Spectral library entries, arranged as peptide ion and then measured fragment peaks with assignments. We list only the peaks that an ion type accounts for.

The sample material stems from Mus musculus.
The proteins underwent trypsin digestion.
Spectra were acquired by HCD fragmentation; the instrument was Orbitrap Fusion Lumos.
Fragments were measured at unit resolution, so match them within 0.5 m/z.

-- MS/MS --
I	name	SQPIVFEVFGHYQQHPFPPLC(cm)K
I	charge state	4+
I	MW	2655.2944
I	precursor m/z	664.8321
mz | Height | label
--- | --- | ---
199.1 | 14.5 | b2-NH3
211.2 | 52.8 | y3++
216.1 | 56.2 | b2
285.2 | 8.1 | a3
295.2 | 12.8 | b3-H2O
308.1 | 10.3 | y2
313.2 | 11.2 | b3
398.3 | 7.7 | a4
408.3 | 14.5 | b4-H2O
426.3 | 10.7 | b4
430.4 | 13.4 | y7++
507.3 | 15.7 | b5-H2O
525.3 | 8.3 | b5
615.4 | 39.5 | y5
744.8 | 54.7 | y18+++
777.1 | 7.6 | y12++
814.7 | 100.0 | y20+++
859.5 | 24.8 | y7
860.4 | 10.1 | y7 isotope
879.3 | 31.4 | y14++
928.7 | 23.7 | y15++
993.2 | 23.2 | y16++
1066.8 | 48.9 | y17++
1116.3 | 58.9 | y18++
1172.9 | 8.8 | y19++
Est. probability: 0.99

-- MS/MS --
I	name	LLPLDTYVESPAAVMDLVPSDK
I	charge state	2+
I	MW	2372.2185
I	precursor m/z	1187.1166
mz | Height | label
--- | --- | ---
199.2 | 6.9 | a2
227.2 | 5.3 | b2
262.2 | 4.4 | y2
324.3 | 4.6 | b3
349.2 | 4.0 | y3
409.3 | 9.1 | a4
446.3 | 100.0 | y4
447.3 | 19.1 | y4 isotope
545.4 | 14.3 | y5
546.3 | 4.7 | y5 isotope
653.4 | 3.4 | b6
658.4 | 7.2 | y6
773.5 | 5.9 | y7
774.4 | 3.3 | y7 isotope
788.5 | 3.4 | a7
816.5 | 5.1 | b7
817.4 | 2.9 | b7 isotope
904.5 | 9.9 | y8
915.6 | 5.6 | b8
1003.6 | 5.8 | y9
1004.6 | 2.9 | y9 isotope
1073.9 | 9.5 | y20++
1113.6 | 4.4 | b10-H2O
1131.6 | 3.3 | b10
1242.7 | 31.9 | y12
1243.7 | 26.1 | y12 isotope
1329.7 | 23.9 | y13
1330.7 | 20.0 | y13 isotope
1440.7 | 3.6 | y14-H2O
1458.8 | 28.8 | y14
1459.7 | 22.0 | y14 isotope
1557.8 | 22.3 | y15
1558.8 | 22.1 | y15 isotope
1702.8 | 5.6 | y16-H2O
1720.8 | 6.9 | y16
1721.8 | 8.4 | y16 isotope
1821.9 | 4.6 | y17
1822.8 | 4.8 | y17 isotope
Est. probability: 0.99